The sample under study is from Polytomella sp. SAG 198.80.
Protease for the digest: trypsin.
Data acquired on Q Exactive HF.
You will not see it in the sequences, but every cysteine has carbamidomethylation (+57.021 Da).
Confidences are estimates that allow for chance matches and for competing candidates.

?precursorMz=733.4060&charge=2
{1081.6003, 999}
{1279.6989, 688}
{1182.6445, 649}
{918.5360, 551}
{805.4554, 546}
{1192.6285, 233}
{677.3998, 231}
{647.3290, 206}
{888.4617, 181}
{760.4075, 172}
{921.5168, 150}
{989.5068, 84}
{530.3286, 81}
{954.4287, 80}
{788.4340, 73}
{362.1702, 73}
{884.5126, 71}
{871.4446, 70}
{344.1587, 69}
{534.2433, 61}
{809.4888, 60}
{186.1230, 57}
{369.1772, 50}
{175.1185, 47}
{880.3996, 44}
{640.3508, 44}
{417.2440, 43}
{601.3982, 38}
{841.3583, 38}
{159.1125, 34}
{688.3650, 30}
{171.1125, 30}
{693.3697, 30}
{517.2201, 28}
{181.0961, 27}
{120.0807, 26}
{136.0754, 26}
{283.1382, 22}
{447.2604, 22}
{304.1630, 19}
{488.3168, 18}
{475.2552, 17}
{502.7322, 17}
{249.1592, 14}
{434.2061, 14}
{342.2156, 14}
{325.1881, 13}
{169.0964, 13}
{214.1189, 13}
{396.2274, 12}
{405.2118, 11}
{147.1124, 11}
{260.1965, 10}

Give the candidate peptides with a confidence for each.
- SVPTYIQFILER (99%)

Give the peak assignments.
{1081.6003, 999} y8
{1279.6989, 688} y10
{1182.6445, 649} y9
{918.5360, 551} y7
{805.4554, 546} y6
{1192.6285, 233} ?
{677.3998, 231} y5
{647.3290, 206} ?
{888.4617, 181} ?
{760.4075, 172} ?
{921.5168, 150} ?
{989.5068, 84} ?
{530.3286, 81} y4
{954.4287, 80} ?
{788.4340, 73} y6-NH3
{362.1702, 73} internal PTY
{884.5126, 71} ?
{871.4446, 70} ?
{344.1587, 69} internal PTY-H2O
{534.2433, 61} ?
{809.4888, 60} ?
{186.1230, 57} ?
{369.1772, 50} ?
{175.1185, 47} y1
{880.3996, 44} ?
{640.3508, 44} y10++
{417.2440, 43} y3
{601.3982, 38} ?
{841.3583, 38} ?
{159.1125, 34} a2
{688.3650, 30} ?
{171.1125, 30} ?
{693.3697, 30} ?
{517.2201, 28} ?
{181.0961, 27} ?
{120.0807, 26} imm F
{136.0754, 26} imm Y
{283.1382, 22} ?
{447.2604, 22} ?
{304.1630, 19} y2
{488.3168, 18} ?
{475.2552, 17} internal PTYI
{502.7322, 17} ?
{249.1592, 14} ?
{434.2061, 14} ?
{342.2156, 14} ?
{325.1881, 13} ?
{169.0964, 13} b2-H2O
{214.1189, 13} ?
{396.2274, 12} ?
{405.2118, 11} internal YIQ
{147.1124, 11} ?
{260.1965, 10} ?

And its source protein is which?
Uncharacterized protein (PPAR00522_LOCUS8810, A0A7S0YEU9, Polytomella parva), residues 84 to 95.

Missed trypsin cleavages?
No.